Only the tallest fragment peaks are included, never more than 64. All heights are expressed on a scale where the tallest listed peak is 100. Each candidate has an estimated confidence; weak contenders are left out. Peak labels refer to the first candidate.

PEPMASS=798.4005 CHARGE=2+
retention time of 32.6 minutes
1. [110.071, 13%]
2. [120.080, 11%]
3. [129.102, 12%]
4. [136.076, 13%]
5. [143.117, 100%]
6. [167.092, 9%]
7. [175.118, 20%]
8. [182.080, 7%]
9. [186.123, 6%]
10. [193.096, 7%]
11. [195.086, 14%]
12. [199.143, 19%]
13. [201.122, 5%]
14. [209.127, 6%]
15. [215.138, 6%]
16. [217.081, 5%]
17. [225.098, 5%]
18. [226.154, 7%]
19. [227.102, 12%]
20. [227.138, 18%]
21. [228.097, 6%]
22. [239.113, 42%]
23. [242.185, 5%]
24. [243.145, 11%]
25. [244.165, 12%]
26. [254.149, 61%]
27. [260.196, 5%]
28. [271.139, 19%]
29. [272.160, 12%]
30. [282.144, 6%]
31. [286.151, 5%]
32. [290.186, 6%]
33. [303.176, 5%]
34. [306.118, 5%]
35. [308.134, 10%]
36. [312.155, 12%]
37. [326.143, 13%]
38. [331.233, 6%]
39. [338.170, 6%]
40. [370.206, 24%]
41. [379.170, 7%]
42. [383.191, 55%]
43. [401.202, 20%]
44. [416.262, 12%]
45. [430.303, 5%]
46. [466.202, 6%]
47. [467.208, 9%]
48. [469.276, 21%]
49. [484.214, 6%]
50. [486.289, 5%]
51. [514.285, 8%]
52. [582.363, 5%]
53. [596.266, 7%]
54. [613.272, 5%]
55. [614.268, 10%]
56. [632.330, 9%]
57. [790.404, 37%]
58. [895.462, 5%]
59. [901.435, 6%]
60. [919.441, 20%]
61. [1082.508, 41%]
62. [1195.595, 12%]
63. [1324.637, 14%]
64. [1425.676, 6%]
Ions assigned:
175.118 y1
303.176 y2
416.262 y3
632.330 y5
790.404 y7
919.441 y8
1082.508 y9
1195.595 y10
1324.637 y11
1425.676 y12
272.160 b2
401.202 b3
514.285 b4
286.151 y2-NH3
901.435 y8-H2O
254.149 b2-H2O
383.191 b3-H2O
143.117 a1
244.165 a2
486.289 a4
217.081 int. SE
136.076 imm. Y
Best candidate: (cam)-ITEIYEGTSEIQR
Posterior probability: 0.85
Modifications: carbamidomethylation on the N-terminus | Chemical formula: C68H110N18O26 | Error: +1.6 ppm | Share of listed intensity explained: 53% | Bonds covered: 10 of 12 | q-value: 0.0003 | Neutral mass: 1594.786 Da

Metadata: enzyme=trypsin. Spectra were acquired by HCD fragmentation.